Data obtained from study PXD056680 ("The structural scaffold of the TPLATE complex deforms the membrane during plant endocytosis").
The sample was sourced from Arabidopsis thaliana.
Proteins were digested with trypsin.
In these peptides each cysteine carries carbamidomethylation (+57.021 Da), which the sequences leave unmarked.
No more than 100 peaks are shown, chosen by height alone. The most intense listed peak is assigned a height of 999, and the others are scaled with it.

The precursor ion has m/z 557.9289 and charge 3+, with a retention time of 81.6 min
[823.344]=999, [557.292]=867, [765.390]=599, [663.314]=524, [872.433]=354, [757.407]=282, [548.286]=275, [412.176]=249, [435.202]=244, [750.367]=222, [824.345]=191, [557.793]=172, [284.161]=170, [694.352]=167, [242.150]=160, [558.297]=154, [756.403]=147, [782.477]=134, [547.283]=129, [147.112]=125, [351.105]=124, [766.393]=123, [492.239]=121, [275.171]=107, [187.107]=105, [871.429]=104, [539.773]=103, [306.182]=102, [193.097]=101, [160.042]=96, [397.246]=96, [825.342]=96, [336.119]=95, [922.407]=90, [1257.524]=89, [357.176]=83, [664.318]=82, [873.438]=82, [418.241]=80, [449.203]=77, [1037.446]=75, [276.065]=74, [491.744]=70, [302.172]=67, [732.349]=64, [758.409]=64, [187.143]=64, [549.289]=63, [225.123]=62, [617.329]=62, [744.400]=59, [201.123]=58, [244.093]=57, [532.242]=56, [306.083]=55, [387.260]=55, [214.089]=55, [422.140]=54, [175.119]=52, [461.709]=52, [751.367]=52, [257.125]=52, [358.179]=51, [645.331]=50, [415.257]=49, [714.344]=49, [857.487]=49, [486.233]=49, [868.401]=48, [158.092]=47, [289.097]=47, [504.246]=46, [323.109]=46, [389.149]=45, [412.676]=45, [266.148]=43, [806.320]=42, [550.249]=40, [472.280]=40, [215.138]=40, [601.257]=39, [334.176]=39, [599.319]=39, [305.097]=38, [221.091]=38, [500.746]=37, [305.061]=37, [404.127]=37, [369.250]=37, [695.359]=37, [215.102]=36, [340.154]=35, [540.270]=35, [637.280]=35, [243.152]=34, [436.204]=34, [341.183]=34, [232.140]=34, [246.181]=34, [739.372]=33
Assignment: LSTIGYDVCDLCGAK (0.99)
Modifications: only the fixed ones
Elemental formula: C70H114N18O25S2
Error: +0.3 ppm
Explained intensity: 46%
Bonds covered: 12 of 14
Order not shown by the fragments: L1-S2, G13-A14
Fragment matches:
  147.11 y1
  187.11 internal DV-CO
  187.14 internal TI-CO
  193.10 internal GY-CO
  201.12 b2
  215.10 internal DV
  215.14 internal TI
  221.09 internal GY
  275.17 y3
  276.07 internal CD
  284.16 b3-H2O
  289.10 internal CGA
  302.17 b3
  334.18 internal IGY
  336.12 internal GYD
  387.26 a4
  389.15 internal CDL
  397.25 b4-H2O
  412.18 y7²⁺
  412.68 y7²⁺ 13C
  415.26 b4
  435.20 y4
  436.20 y4 13C
  449.20 internal IGYD
  461.71 y8²⁺
  472.28 b5
  548.29 y5
  549.29 y5 13C
  617.33 b6-H2O
  663.31 y6
  664.32 y6 13C
  732.35 b7-H2O
  750.37 b7
  751.37 b7 13C
  806.32 y7-NH3
  823.34 y7
  824.35 y7 13C
  825.34 y7 13C2
  922.41 y8
  1037.45 y9
  1257.52 y11